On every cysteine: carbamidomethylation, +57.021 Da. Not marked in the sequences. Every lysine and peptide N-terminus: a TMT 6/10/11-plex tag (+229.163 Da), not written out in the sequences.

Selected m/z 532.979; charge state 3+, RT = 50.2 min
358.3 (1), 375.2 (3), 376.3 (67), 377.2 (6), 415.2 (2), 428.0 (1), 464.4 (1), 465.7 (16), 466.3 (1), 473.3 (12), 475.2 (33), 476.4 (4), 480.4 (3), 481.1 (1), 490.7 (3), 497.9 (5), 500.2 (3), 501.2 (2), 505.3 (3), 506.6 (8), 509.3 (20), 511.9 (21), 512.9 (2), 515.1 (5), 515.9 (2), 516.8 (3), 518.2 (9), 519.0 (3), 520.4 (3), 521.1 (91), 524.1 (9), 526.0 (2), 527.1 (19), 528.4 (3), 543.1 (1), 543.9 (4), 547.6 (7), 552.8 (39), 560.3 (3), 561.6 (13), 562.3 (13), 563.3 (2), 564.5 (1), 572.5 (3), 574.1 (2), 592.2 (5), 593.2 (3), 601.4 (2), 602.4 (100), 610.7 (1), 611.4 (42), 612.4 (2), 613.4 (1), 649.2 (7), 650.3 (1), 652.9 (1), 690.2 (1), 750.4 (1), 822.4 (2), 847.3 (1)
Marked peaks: y1 +K 376.3, y2 +V 475.2, y3 +S 562.3, y4 +S 649.2, y8(2+) 505.3, b9(2+) 518.2, b10(2+) +S 561.6, b11(2+) +V 611.4, b8-18(2+) 465.7, b9-18(2+) 509.3, b10-18(2+) 552.8, b11-18(2+) 602.4, p-18(3+) 527.1, y1 isotope 377.2, y3 isotope 563.3, y4 isotope 650.3
Top candidate: STLGASTTSSVK (prob. 98%)
PTMs: only the fixed ones
Chemical formula: C62[13C]8H123N15[15N]2O24
Monoisotopic mass: 1595.9136 Da
Intensity explained: 62%
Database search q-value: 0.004
Protein: 480-kDa ankyrinG (Ank3, W6PPR4)
Protein's organism: Mus musculus
Neutral mass: 1595.915 Da
Order taken from the database: S1-G4, A5-T8

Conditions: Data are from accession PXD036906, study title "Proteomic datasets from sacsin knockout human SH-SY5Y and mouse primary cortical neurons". The specimen is from Mus musculus. enzyme=trypsin. The fragments were produced by CID. Fragment m/z values are accurate only to about 0.5.